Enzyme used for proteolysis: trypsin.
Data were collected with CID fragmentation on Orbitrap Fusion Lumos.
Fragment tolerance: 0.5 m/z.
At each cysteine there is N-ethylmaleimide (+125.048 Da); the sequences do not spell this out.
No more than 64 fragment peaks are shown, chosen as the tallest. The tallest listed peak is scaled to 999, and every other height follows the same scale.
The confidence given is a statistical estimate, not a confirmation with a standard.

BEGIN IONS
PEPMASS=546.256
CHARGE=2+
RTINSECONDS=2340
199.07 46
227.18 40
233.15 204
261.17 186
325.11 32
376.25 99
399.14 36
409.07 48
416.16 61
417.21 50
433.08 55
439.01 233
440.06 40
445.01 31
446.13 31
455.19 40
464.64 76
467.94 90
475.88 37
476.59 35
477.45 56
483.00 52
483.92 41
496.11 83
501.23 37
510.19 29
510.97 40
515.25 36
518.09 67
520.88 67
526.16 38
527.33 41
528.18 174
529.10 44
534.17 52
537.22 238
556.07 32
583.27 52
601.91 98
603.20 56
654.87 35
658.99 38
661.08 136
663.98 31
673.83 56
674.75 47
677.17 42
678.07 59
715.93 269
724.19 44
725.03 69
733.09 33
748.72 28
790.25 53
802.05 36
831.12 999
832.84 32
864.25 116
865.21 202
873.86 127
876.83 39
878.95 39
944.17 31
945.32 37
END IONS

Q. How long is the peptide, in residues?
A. The peptide is 9 residues long.

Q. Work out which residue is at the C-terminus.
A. K, lysine.

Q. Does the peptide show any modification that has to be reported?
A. None.

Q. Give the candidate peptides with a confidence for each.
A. FLDGYYDAK
Match confidence: 99%

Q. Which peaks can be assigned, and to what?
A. a2 (233.15), b2 (261.17), b3 (376.25), b4 (433.08), y4 (496.11), precursor-H2O^2 (537.22), y6 (715.93), y7 (831.12), b8 (945.32)

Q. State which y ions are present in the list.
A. y4, y6 and y7.

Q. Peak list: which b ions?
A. b2, b3, b4 and b8.